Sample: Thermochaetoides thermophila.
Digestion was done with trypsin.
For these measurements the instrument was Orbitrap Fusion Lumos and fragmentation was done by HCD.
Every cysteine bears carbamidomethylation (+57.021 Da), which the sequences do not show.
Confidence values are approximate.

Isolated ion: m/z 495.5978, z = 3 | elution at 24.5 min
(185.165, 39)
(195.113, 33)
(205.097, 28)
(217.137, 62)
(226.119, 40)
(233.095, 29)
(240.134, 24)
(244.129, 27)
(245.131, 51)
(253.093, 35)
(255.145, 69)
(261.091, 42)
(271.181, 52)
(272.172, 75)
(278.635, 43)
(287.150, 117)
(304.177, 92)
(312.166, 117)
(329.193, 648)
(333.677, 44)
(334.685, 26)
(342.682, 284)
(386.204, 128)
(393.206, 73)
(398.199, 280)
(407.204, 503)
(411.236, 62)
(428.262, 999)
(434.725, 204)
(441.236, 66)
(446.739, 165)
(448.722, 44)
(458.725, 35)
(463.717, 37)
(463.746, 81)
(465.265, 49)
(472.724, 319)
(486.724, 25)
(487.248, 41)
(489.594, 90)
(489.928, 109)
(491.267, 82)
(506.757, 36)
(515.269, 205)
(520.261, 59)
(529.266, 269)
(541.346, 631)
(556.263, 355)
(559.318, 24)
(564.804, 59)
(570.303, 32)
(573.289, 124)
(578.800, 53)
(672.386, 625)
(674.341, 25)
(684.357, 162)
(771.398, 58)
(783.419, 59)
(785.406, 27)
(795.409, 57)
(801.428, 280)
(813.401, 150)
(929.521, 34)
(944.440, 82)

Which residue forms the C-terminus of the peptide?
R, that is, arginine.

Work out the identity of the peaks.
217.137 = internal ML-CO; 233.095 = internal EM-CO; 244.129 = internal DK; 245.131 = internal ML; 253.093 = internal HD; 255.145 = y2-NH3; 261.091 = internal EM; 272.172 = y2; 278.635 = b4(2+); 287.150 = b2-NH3; 304.177 = b2; 312.166 = y3-NH3; 329.193 = y3; 333.677 = b5-H2O(2+); 342.682 = b5(2+); 398.199 = b6-H2O(2+); 407.204 = b6(2+); 411.236 = y4-NH3; 428.262 = y4; 441.236 = b3; 463.717 = b7-H2O(2+); 465.265 = y8(2+); 472.724 = b7(2+); 489.594 = p-H2O(3+); 489.928 = p-NH3(3+); 520.261 = b8-H2O(2+); 529.266 = b8(2+); 541.346 = y5; 556.263 = b4; 578.800 = b9(2+); 672.386 = y6; 684.357 = b5; 783.419 = y7-H2O; 785.406 = a6; 801.428 = y7; 813.401 = b6; 929.521 = y8; 944.440 = b7

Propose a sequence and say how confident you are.
1) FRHDKEMLVGPR, probability 0.99

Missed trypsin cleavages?
No cut occurred after R2 and K5, so the count is 2.

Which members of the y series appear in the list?
y2, y3, y4, y5, y6, y7 and y8.